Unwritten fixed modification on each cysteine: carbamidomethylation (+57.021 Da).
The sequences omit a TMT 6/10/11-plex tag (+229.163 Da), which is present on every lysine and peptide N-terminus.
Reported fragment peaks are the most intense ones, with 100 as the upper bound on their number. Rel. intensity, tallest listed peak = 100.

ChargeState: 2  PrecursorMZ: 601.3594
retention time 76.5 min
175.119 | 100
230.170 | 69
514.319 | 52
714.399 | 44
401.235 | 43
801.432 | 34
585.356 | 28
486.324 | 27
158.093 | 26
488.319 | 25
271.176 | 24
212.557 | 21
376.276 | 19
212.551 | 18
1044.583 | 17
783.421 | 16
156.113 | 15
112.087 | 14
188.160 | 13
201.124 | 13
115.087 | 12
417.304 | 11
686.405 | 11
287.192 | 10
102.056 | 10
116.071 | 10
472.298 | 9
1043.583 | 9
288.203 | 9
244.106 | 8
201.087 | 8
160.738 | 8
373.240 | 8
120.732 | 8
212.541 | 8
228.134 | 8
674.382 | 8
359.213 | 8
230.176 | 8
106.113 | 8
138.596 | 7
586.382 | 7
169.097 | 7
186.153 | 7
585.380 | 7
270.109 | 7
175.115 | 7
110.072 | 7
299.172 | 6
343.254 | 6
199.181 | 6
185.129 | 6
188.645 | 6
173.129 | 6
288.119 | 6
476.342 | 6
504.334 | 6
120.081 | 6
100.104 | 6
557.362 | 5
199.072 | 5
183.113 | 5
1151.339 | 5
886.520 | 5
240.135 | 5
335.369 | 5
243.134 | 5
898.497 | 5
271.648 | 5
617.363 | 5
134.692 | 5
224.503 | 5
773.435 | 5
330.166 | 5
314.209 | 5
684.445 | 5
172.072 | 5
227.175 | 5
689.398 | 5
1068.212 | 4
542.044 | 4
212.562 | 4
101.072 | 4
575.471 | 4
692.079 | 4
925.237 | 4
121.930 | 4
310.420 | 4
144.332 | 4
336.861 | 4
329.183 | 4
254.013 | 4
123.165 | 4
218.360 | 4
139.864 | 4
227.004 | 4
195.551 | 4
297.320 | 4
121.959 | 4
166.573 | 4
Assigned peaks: 102.056 (imm. E) | 112.087 (imm. R-17) | 158.093 (y1-17) | 173.129 (int(SL-28)) | 175.119 (y1) | 183.113 (int(SL-18)) | 185.129 (int(IA)) | 199.181 (int(LL-28)) | 201.087 (int(AE)) | 201.124 (int(SL)) | 227.175 (int(LL)) | 228.134 (int(NI)) | 230.170 (cleaved tag) | 270.109 (int(AES-18)) | 271.176 (y2-17) | 287.192 (b1) | 288.119 (int(AES)) | 288.203 (y2) | 299.172 (int(NIA)) | 314.209 (int(SLL)) | 330.166 (int(ESL)) | 373.240 (a2) | 401.235 (b2) | 486.324 (a3) | 488.319 (y4) | 514.319 (b3) | 557.362 (a4) | 585.356 (b4) | 617.363 (y5) | 686.405 (a5) | 714.399 (b5) | 773.435 (a6) | 783.421 (b6-18) | 801.432 (b6) | 898.497 (y8-17)
Match: GNIAESLLR [0.99]
Mods: only the fixed ones
Monoisotopic mass: 1200.7029 Da
Matched intensity: 59%
Bonds covered: 8 of 8
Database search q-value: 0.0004
Source protein: Staphylococcal nuclease domain-containing protein 1 (Tudor-SN, Q9W0S7)
Protein positions: 287-295
Order not fixed by the main ion series: none

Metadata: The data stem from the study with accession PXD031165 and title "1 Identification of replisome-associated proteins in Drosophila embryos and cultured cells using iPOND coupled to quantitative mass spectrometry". The sample analysed here came from Drosophila melanogaster. The sample: material: whole embryos; time: 3-5 h after egg laying (post-MZT); extract: iPOND streptavidin pull-down of EdU-labelled nascent chromatin; multiplexed conditions: EdU pulse and thymidine chase replicates. For digestion, trypsin was used. Fragmentation = HCD.